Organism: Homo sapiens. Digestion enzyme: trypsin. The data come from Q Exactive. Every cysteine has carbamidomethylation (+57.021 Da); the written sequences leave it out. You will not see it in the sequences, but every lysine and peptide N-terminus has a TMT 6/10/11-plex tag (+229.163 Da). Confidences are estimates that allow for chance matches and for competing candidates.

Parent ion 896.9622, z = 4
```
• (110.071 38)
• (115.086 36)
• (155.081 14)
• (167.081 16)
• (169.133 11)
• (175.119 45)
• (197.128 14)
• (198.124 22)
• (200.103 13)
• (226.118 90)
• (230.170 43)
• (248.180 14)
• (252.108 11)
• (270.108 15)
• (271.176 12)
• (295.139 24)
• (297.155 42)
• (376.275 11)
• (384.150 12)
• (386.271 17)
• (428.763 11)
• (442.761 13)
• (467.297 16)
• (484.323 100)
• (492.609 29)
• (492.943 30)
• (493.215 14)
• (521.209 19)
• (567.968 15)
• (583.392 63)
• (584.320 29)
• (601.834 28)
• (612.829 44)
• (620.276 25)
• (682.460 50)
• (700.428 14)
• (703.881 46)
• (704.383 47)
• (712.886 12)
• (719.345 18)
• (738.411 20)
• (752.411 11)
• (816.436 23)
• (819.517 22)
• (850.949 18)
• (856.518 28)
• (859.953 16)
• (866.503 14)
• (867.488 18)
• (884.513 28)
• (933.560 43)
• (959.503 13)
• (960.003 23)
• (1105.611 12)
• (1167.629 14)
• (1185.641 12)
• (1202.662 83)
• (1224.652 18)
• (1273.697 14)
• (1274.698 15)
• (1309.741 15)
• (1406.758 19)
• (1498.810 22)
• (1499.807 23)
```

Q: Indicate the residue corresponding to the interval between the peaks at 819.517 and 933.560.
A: Delta = 114.043; match: asparagine (N) (residue mass 114.043).

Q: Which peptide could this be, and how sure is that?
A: RVASGPSPGEGIS(ph)PQSAQAPQAPGDNHVVPVLR, probability 98%

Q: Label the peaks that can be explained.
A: 110.071 [immonium H], 155.081 [int(GP)], 169.133 [int(VP-CO)], 175.119 [y1], 197.128 [int(VP)], 198.124 [int(PQ-CO)], 200.103 [int(AQ)], 226.118 [int(PQ)], 230.170 [cleaved tag], 252.108 [int(NH)], 270.108 [int(PGD)], 271.176 [y2-NH3], 297.155 [int(QAP)], 384.150 [int(PGDN)], 386.271 [b1], 442.761 [b7(2+)], 467.297 [y4-NH3], 484.323 [y4], 521.209 [int(PGDNH)], 583.392 [y5], 584.320 [b10(2+)], 601.834 [y11(2+)], 612.829 [b11(2+)], 620.276 [int(PGDNHV)], 682.460 [y6], 700.428 [b5], 703.881 [b13-H3PO4(2+)], 704.383 [b13-H3PO4(2+) iso1], 752.411 [b14-H3PO4(2+)], 816.436 [b15-H3PO4(2+)], 819.517 [y7], 856.518 [a7], 859.953 [b16-H3PO4(2+)], 866.503 [b7-H2O], 867.488 [b7-NH3], 884.513 [b7], 933.560 [y8], 959.503 [b18-H3PO4(2+)], 960.003 [b18-H3PO4(2+) iso1], 1105.611 [y10], 1167.629 [b10], 1185.641 [y11-NH3], 1202.662 [y11], 1224.652 [b11], 1273.697 [y12], 1274.698 [y12 iso1], 1406.758 [b13-H3PO4], 1498.810 [y14], 1499.807 [y14 iso1]

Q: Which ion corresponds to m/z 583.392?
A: You are looking at y5 at m/z 583.392, which corresponds to the last 5 residues (VPVLR), charge 1+.

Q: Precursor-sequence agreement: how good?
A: Theory gives m/z 896.9598; the error is then +2.7 ppm.

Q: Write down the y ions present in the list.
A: y1, y4, y5, y6, y7, y8, y10, y11, y12 and y14.

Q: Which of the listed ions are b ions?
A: b1, b5, b7, b10 and b11.